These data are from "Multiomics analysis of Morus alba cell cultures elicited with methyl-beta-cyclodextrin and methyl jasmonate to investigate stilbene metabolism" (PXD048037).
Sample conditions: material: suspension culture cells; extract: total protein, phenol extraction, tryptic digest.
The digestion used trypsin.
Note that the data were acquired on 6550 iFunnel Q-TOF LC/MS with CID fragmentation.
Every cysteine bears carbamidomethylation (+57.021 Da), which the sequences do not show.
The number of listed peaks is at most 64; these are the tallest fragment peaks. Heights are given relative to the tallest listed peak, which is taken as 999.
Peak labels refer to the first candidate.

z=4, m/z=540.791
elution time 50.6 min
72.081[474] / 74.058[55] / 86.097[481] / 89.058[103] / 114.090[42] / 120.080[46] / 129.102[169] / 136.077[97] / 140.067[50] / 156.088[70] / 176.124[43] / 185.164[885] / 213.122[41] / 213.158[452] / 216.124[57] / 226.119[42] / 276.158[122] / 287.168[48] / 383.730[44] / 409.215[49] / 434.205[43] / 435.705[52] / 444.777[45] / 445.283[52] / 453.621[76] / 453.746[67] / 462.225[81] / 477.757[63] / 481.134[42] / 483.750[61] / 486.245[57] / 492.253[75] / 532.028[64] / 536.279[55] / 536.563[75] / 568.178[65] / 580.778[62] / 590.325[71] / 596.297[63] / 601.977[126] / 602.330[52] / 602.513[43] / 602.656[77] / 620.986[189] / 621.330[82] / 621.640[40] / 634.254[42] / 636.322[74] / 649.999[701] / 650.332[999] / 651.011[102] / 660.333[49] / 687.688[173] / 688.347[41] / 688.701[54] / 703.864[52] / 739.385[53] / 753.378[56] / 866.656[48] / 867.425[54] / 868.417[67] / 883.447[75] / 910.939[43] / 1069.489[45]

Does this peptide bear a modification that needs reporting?
No.

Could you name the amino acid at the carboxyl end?
Lysine [K].

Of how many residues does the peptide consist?
Residues: 20.

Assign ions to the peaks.
immonium V at 72.081, immonium L/I at 86.097, y1-H2O at 129.102, immonium Y at 136.077, a2 at 185.164, b2 at 213.158, y2 at 276.158, y4 at 462.225, y8++ at 483.750, precursor-H2O++++ at 536.279, y5 at 590.325, y16+++ at 601.977, y17+++ at 620.986, y18+++ at 649.999, y18+++ iso1 at 650.332, y19+++ at 687.688, y12++ at 703.864, y6 at 753.378, y7 at 867.425

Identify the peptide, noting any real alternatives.
VISGPGDKPMIVVNYKGEEK 0.85; or VIAGPGDKPM[Oxidation]IVVNYKGEEK 0.15
The evidence is split between these peptides.

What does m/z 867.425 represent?
m/z 867.425, ion y7, the last 7 residues (NYKGEEK), charge 1+.

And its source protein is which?
Heat shock 70 kDa protein 4 (L484_026318, W9R8D4, Morus notabilis), residues 97 to 116.

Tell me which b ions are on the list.
b2.

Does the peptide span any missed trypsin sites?
1: after K16.